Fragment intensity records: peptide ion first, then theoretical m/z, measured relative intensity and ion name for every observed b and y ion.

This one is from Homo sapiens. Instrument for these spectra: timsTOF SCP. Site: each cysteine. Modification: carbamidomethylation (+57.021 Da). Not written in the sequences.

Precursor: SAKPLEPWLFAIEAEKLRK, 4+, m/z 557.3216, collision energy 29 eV
287.171|0.70 b3
384.224|0.51 b4
416.298|0.63 y3
493.803|0.44 y8++
497.308|1.00 b5
511.787|0.80 b9++
529.322|0.37 y9++
544.393|0.59 y4
602.856|0.90 y10++
626.351|0.21 b6
659.398|0.48 y11++
673.436|0.41 y5
723.404|0.22 b7
744.473|0.56 y6
752.438|0.80 y12++
800.964|0.51 y13++
873.515|0.32 y7
905.991|0.47 b16++
909.483|0.43 b8
986.599|0.26 y8

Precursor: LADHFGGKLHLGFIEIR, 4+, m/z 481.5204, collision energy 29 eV
288.203|0.83 y2
339.203|0.89 y5++
413.714|0.08 b8++
417.246|0.37 y3
437.214|0.23 b4
492.785|1.00 y8++
530.330|0.29 y4
538.785|0.38 b10++
584.283|0.23 b5
613.374|0.40 y10++
623.838|0.50 b12++
641.304|0.49 b6
670.396|0.74 y12++
677.398|0.37 y5
697.372|0.31 b13++
698.326|0.33 b7
734.420|0.83 y6
743.930|0.47 y13++
826.421|0.27 b8
847.504|0.65 y7
984.562|0.35 y8
1097.647|0.27 y9

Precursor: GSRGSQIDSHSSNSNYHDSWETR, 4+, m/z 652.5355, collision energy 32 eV
276.167|0.52 y2
287.141|0.46 b6++
301.162|0.32 b3
343.683|0.37 b7++
358.183|0.20 b4
405.209|0.66 y3
444.712|0.35 b9++
445.215|0.40 b5
465.707|0.67 y7++
513.242|0.77 b10++
547.239|0.05 y8++
556.758|0.27 b11++
573.274|0.21 b6
591.289|0.92 y4
600.274|0.29 b12++
647.776|0.35 y10++
657.295|0.46 b13++
678.321|0.76 y5
686.358|0.36 b7
700.811|0.65 b14++
704.797|0.29 y11++
748.313|0.46 y12++
757.833|0.49 b15++
791.829|0.30 y13++
793.348|1.00 y6
801.385|0.73 b8
839.364|0.72 b16++
860.359|0.12 y14++
888.417|0.64 b9
907.894|0.39 b17++
930.406|0.28 y7
1093.470|0.12 y8
1294.545|0.11 y10

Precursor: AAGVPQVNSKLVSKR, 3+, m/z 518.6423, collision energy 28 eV
200.103|0.57 b3
299.171|0.76 b4
390.246|0.65 y3
489.314|0.41 y4
515.822|0.53 y9++
579.851|0.65 y10++
602.398|0.42 y5
623.351|0.27 b7
628.378|1.00 y11++
677.912|0.43 y12++
706.423|0.54 y13++
730.493|0.39 y6
741.941|0.58 y14++
817.525|0.19 y7
931.568|0.81 y8
1030.637|0.35 y9

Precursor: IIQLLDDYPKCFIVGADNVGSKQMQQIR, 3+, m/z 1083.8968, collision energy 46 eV
355.234|0.78 b3
416.262|0.68 y3
468.318|0.35 b4
538.287|0.93 y9++
544.320|1.00 y4
581.402|0.72 b5
644.843|0.74 y11++
675.361|0.77 y5
696.429|0.34 b6
766.386|0.76 y14++
803.419|0.49 y6
1075.568|0.62 y9
1174.636|0.34 y10
1630.833|0.74 y15

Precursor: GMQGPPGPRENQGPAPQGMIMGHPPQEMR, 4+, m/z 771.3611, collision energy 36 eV
282.134|0.91 y4++
306.159|0.83 y2
374.149|0.40 b4
379.187|0.27 y6++
435.202|0.67 y3
476.227|0.73 y8++
541.747|0.74 y9++
561.261|0.57 b11++
563.261|0.21 y4
568.255|0.37 b6
598.289|0.61 y10++
660.313|0.69 y5
692.320|1.00 y12++
737.846|0.59 b15++
757.366|0.59 y6
804.876|0.91 y14++
840.394|0.95 y15++
850.402|0.28 b17++
888.921|0.78 y16++
894.425|0.51 y7
917.431|0.48 y17++

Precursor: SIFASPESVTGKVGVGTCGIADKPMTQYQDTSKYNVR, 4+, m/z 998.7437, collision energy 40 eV
348.192|0.41 b3
419.229|1.00 b4
506.261|0.22 b5
603.314|0.11 b6
679.389|0.43 y5
701.341|0.97 y11++
865.912|0.54 y14++
918.457|0.35 b9
929.959|0.59 y15++
1019.504|0.32 b10

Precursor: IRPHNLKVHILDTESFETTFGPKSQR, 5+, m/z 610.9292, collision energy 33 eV
366.219|0.60 b6++
390.210|0.48 y3
410.227|0.41 y7++
460.751|0.52 y8++
511.275|0.34 y9++
548.330|0.71 b9++
575.796|1.00 y10++
604.872|0.58 b10++
615.357|0.41 y5
672.379|0.20 y6
692.846|0.43 y12++
731.431|0.42 b6
819.447|0.34 y7
920.495|0.35 y8

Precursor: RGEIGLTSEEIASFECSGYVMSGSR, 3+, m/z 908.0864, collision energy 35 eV
262.151|0.15 y2
319.172|0.53 y3
343.172|0.62 b3
364.208|0.56 b7++
406.204|0.92 y4
407.725|0.78 b8++
456.257|0.47 b4
472.246|0.42 b9++
513.278|0.05 b5
536.767|0.69 b10++
537.245|1.00 y5
552.234|0.47 y10++
593.309|0.38 b11++
616.755|0.47 y11++
626.362|0.53 b6
628.828|0.59 b12++
636.313|0.53 y6
672.344|0.25 b13++
690.290|0.79 y12++
727.410|0.30 b7
733.806|0.31 y13++
745.878|0.50 b14++
769.324|0.39 y14++
799.377|0.63 y7
810.399|0.38 b15++
814.442|0.18 b8
856.398|0.38 y8
890.415|0.21 b16++
933.931|0.19 b17++
943.430|0.34 y9
943.484|0.24 b9
962.441|0.53 b18++
1043.973|0.25 b19++
1072.527|0.33 b10
1093.507|0.25 b20++
1103.461|0.34 y10
1105.491|0.46 y20++
1159.027|0.31 b21++
1185.611|0.24 b11
1232.503|0.20 y11
1343.680|0.12 b13
1379.572|0.07 y12
1537.641|0.05 y14